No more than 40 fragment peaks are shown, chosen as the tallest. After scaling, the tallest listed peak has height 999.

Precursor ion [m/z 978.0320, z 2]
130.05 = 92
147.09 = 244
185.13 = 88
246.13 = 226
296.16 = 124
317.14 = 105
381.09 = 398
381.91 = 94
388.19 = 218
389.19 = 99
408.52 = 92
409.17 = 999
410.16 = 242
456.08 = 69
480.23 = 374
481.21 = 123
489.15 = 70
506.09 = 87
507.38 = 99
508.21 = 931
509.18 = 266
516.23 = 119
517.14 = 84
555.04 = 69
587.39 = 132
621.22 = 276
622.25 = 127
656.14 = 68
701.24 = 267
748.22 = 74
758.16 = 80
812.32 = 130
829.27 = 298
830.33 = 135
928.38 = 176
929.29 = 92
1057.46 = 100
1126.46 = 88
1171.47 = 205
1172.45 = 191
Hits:
1) (pyro)-QLALVLYDQVQNAQAAVK (confidence 99%)
Modifications: cyclisation to pyroglutamate on the N-terminus
Elemental formula: C88H143N23O27
Theoretical neutral mass: 1954.0524 Da
Backbone bonds with an ion: 14 of 17
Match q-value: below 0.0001
Organism: Drosophila melanogaster
Neutral mass: 1954.049 Da
Order taken from the database: Q1-A3, D8-Q9
Fragment assignments: {"147.09": "y1", "246.13": "y2", "317.14": "y3", "388.19": "y4", "516.23": "y5", "587.39": "y6", "701.24": "y7", "829.27": "y8", "928.38": "y9", "1171.47": "y11", "296.16": "b3", "409.17": "b4", "508.21": "b5", "621.22": "b6", "1126.46": "b10", "130.05": "y1-NH3", "812.32": "y8-NH3", "381.09": "a4", "480.23": "a5", "410.16": "b4 M+1", "509.18": "b5 M+1", "622.25": "b6 M+1", "830.33": "y8 M+1", "929.29": "y9 M+1", "1172.45": "y11 M+1"}

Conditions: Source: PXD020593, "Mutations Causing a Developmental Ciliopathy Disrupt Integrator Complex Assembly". Species listed for the study: Drosophila melanogaster and Homo sapiens. Proteins were digested with trypsin. Instrument for these spectra: Orbitrap Fusion. The fragment scans are low resolution (about ±0.5 m/z).